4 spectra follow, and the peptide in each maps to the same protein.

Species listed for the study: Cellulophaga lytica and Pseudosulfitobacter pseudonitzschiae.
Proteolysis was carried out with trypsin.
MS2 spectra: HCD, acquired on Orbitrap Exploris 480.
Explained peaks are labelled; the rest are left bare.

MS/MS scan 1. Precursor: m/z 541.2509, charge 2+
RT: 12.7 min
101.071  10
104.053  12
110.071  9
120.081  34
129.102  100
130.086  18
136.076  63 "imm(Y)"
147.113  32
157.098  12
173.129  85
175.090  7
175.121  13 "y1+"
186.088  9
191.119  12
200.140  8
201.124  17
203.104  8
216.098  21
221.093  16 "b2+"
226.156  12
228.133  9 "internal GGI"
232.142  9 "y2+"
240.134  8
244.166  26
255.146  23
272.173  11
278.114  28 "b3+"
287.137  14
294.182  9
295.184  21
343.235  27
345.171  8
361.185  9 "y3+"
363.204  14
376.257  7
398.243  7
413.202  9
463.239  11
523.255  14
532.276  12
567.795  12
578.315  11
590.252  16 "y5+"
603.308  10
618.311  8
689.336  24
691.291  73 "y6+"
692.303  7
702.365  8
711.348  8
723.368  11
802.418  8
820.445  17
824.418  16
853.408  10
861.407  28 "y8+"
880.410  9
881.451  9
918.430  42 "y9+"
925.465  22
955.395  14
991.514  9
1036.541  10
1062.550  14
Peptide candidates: {"YGGITNDEGR": "secure, 99%"}

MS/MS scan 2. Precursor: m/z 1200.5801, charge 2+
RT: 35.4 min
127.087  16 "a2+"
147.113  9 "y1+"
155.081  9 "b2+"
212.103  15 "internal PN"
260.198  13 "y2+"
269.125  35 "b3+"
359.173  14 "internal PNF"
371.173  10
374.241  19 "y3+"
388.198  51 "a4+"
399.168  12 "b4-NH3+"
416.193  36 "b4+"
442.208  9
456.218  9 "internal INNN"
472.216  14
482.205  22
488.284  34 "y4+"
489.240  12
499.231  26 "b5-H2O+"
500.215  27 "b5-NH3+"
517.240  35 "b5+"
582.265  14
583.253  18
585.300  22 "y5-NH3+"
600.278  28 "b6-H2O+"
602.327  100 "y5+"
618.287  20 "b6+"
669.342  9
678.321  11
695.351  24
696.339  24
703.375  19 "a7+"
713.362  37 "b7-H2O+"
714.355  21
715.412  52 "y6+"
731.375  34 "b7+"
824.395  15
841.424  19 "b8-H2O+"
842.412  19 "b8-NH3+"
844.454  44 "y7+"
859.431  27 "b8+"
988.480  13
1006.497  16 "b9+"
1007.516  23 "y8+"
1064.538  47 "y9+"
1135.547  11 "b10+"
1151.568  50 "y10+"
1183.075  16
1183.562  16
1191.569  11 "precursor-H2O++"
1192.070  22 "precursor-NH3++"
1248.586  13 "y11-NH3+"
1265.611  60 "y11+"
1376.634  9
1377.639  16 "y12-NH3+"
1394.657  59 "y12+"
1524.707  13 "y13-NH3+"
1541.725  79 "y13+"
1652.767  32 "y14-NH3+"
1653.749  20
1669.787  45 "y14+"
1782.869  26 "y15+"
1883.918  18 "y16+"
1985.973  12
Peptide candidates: {"GPNFTTLQFENSGYEINNNLK": "secure, 99%"}

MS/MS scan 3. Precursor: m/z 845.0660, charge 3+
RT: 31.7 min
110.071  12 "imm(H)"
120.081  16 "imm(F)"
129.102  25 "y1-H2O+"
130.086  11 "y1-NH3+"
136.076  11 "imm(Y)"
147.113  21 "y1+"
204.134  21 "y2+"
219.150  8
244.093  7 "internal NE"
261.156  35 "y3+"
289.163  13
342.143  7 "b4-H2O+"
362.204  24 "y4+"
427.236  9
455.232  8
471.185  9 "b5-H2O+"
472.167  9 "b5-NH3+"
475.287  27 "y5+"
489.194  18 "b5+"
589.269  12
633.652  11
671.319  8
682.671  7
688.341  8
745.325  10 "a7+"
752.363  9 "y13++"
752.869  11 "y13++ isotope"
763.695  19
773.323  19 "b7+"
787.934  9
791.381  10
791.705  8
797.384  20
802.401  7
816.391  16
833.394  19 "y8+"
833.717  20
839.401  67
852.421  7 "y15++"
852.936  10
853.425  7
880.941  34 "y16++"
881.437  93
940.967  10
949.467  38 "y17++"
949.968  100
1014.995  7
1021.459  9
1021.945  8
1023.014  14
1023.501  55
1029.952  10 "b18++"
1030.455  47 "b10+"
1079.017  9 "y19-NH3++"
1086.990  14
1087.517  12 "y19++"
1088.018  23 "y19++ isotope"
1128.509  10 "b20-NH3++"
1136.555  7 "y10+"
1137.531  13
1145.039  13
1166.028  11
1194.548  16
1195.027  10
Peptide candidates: {"SGTNEFHGTVYGFFRNEDLTGGK": "secure, 99%"}

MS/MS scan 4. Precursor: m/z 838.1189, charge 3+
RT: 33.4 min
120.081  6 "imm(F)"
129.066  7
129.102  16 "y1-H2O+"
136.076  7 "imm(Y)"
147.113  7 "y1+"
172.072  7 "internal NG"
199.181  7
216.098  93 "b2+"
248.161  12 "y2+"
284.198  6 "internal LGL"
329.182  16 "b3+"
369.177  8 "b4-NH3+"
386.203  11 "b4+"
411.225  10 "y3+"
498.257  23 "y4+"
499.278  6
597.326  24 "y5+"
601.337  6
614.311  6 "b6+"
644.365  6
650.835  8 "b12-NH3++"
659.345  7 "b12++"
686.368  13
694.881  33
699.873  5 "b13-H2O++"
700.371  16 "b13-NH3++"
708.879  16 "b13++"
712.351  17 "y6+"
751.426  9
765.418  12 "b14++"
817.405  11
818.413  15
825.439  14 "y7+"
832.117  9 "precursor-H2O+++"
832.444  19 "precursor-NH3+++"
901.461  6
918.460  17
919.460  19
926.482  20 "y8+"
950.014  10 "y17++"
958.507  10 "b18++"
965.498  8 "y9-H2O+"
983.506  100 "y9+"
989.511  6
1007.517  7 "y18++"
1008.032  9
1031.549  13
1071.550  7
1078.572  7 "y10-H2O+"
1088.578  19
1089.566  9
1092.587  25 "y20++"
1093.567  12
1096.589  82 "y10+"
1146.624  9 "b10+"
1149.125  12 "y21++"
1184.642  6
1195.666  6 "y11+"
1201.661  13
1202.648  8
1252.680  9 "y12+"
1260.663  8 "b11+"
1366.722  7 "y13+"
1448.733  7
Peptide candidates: {"TNLGLDKKFENGVIGTLDVSYTK": "secure, 99%"}

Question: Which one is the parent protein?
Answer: TonB-dependent receptor plug (Celly_0308, F0RHN4, Cellulophaga lytica).

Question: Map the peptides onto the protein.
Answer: YGGITNDEGR (55-64), SGTNEFHGTVYGFFRNEDLTGGK (238-260), GPNFTTLQFENSGYEINNNLK (394-414), TNLGLDKKFENGVIGTLDVSYTK (711-733).

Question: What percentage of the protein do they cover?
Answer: Residue count: 77 covered of 1051 total (7%).